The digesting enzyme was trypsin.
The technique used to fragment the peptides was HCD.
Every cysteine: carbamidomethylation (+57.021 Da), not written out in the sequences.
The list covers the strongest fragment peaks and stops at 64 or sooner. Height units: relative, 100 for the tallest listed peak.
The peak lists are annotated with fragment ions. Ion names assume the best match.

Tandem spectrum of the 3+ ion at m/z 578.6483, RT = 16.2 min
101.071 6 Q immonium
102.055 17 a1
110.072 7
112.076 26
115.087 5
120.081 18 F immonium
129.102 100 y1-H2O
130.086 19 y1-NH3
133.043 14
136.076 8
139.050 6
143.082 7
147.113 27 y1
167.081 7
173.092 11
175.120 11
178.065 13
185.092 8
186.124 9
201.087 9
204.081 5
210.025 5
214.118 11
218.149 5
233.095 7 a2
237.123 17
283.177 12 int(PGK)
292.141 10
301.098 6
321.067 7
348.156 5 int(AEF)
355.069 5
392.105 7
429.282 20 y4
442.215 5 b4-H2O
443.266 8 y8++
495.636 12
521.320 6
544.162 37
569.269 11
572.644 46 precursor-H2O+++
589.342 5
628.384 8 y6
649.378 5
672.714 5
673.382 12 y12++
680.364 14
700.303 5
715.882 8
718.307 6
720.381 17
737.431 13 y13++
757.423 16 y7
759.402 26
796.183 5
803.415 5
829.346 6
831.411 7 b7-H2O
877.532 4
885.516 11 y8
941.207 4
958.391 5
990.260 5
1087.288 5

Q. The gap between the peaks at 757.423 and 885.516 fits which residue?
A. The gap amounts to 128.093; the matching residue is lysine (K) at residue mass 128.095.

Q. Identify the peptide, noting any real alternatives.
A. EMKAEFIKEAQPGKK
Confidence in the match: very high